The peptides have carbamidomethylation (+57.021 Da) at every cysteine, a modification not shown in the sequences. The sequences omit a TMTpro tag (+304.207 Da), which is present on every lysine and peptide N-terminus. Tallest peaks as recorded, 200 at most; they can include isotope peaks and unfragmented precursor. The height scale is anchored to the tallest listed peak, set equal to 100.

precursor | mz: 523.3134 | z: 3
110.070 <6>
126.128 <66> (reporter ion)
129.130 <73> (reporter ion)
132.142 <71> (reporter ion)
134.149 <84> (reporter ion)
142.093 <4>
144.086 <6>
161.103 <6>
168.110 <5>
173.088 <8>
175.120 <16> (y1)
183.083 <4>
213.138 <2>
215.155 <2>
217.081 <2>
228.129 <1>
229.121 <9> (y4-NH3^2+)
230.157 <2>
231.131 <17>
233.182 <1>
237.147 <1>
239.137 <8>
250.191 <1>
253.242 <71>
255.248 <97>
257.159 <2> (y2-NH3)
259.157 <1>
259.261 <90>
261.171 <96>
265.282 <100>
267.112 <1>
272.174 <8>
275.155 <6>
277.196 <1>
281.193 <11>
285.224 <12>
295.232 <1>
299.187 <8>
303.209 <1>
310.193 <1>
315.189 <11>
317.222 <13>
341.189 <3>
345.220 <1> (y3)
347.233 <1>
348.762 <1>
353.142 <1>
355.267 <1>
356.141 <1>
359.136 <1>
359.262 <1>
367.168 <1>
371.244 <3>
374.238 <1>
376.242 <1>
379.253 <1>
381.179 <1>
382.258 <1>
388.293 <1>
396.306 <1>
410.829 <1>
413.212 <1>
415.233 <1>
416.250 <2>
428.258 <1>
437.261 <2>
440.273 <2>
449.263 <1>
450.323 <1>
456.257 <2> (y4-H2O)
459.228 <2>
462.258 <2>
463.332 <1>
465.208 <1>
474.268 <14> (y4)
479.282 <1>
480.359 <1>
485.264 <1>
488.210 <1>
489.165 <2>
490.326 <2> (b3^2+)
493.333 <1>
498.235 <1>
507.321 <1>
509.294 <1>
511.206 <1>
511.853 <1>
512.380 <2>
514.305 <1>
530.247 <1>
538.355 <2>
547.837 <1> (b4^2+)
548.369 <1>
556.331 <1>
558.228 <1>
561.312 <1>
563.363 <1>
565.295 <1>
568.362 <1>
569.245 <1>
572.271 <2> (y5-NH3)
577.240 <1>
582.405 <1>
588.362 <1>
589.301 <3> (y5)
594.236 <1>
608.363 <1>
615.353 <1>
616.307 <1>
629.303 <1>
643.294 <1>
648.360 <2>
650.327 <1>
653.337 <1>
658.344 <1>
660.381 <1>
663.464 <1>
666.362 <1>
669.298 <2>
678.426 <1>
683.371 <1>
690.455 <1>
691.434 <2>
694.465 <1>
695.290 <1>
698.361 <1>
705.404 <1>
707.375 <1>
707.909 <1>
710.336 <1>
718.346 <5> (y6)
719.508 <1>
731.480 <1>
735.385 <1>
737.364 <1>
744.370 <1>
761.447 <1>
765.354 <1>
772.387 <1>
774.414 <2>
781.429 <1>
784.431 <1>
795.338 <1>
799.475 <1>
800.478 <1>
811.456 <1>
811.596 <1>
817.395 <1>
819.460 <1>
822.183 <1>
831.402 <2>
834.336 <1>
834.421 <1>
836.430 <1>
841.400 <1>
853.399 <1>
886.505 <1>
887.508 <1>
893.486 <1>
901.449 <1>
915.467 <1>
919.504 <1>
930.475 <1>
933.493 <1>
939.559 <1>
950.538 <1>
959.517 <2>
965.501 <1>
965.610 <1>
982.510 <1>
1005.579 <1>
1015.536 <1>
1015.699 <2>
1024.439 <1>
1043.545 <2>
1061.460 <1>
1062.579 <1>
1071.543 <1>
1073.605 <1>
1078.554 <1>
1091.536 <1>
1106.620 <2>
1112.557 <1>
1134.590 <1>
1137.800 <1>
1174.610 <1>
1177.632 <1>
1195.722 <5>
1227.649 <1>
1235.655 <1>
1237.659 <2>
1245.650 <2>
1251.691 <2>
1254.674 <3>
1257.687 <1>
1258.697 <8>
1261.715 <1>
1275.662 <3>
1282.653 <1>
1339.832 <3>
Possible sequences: {"KLEDEAVR": "90%"}
Elemental formula: C56[13C]14H120N14[15N]4O21
Backbone bonds with an ion: 5 of 7
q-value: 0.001
Precursor neutral mass: 1566.918 Da

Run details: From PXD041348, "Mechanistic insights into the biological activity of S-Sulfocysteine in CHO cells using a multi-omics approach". The biological material was derived from Cricetulus griseus. Sample details: run type: fraction series; strain: CHO-K1 GS; material: cells; extract: tryptic peptides, high pH reversed-phase fraction; fraction: fraction 2. Proteolytic enzyme: trypsin. MS/MS acquired on timsTOF Pro.